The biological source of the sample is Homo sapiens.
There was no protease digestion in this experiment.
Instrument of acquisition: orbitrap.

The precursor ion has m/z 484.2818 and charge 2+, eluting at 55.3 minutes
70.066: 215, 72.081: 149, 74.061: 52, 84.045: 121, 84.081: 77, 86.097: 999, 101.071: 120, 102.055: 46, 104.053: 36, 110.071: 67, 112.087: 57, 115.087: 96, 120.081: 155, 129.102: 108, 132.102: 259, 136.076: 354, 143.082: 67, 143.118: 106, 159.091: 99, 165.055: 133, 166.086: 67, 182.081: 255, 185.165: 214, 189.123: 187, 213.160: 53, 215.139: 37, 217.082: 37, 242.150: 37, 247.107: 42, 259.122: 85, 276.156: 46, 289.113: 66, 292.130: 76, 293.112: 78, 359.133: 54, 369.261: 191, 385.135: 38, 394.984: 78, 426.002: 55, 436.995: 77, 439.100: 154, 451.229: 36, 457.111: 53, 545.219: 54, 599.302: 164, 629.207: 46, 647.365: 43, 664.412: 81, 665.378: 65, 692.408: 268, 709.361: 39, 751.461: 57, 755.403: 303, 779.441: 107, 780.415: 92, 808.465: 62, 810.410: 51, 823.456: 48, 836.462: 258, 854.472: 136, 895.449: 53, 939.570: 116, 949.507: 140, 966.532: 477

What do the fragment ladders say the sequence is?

Converting the precursor at m/z 484.2818 (2+) to neutral mass gives 966.549 Da.

y series, C-terminal residue first, counted from water plus a proton (19.018):
y1 132.102: +113.084 = L/I
y2 189.123: +57.021 = G
y3 276.156: +87.033 = S
y? 599.302: +323.146 = a gap (could be H + W, in either order)
y? 755.403: +156.101 = R
y? 854.472: +99.069 = V
From the end of the y ladder to the whole peptide (MH+): 113.08 = L/I

The b ladder begins at 1.007 (a proton) and is read from the N-terminus:
b2 213.160: +212.153 = a gap (could be L/I + V, in either order)
b3 369.261: +156.101 = R
b? 692.408: +323.147 = a gap (could be H + W, in either order)
b? 779.441: +87.033 = S
b? 836.462: +57.021 = G
(MH+ - H2O) less the final b ion: 113.08 = L/I

From these steps alone: LVR[gap 323.147]SGL. L = Leu or Ile.

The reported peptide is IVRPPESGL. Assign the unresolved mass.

The gap of 323.147 is PPE, calculated 323.148.
Calculated mass 966.550 Da; observed 966.549 Da.

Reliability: confident, 99%
Peak assignments: [(70.066, "imm(P)"), (72.081, "imm(V)"), (84.045, "imm(E-18)"), (86.097, "imm(L/I)"), (102.055, "imm(E)"), (112.087, "imm(R-17)"), (132.102, "y_1"), (185.165, "a_2"), (189.123, "y_2"), (213.160, "b_2"), (217.082, "int. ES"), (276.156, "y_3"), (369.261, "b_3"), (599.302, "y_6"), (664.412, "a_6"), (692.408, "b_6"), (755.403, "y_7"), (779.441, "b_7"), (808.465, "a_8"), (836.462, "b_8"), (854.472, "y_8")]